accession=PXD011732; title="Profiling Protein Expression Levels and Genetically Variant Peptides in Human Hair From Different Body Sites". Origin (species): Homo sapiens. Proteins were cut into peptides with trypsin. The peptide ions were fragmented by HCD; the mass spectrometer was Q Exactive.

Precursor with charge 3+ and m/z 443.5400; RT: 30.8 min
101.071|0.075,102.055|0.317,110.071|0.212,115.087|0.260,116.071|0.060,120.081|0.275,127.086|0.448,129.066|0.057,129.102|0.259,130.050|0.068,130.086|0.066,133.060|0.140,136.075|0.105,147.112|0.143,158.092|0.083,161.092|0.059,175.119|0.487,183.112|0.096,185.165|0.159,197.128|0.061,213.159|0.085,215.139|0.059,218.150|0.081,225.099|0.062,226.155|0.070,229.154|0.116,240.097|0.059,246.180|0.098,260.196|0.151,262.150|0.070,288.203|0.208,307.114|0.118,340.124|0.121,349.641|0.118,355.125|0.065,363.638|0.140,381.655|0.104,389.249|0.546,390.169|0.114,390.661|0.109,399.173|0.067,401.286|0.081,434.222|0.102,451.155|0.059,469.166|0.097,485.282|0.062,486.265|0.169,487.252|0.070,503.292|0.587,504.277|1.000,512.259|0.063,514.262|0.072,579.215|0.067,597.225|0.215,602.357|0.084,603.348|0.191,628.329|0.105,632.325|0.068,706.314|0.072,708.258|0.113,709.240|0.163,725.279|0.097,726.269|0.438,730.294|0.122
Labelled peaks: y4 504.277, y3 389.249, y1 175.119, b6 726.269, E immonium 102.055, b5 597.225, H immonium 110.071, y2 288.203, y5 603.348, y4-H2O 486.265, b6-NH3 709.240, b6++ 363.638, b3 340.124, b6-H2O 708.258, b4 469.166, y1-NH3 158.092, Q immonium 101.071, y4-NH3 487.252, b5-H2O 579.215, b6-NH3++ 355.125, internal-TL-H2O 197.128, internal-TL 215.139, b4-H2O 451.155
Top hit: SN[Deamidated]HEQEVN[Deamidated]TLR (0.95)
Modified residues: deamidation on N2 and deamidation on N8
Formula: C53H85N17O23
Monoisotopic mass: 1327.6004 Da
Precursor error: -1.7 ppm
Explained intensity: 49%
Bond coverage: 8 of 10
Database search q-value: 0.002
Protein's organism: Homo sapiens
Precursor neutral mass: 1327.598 Da
Residues whose order the peaks leave open: S1-H3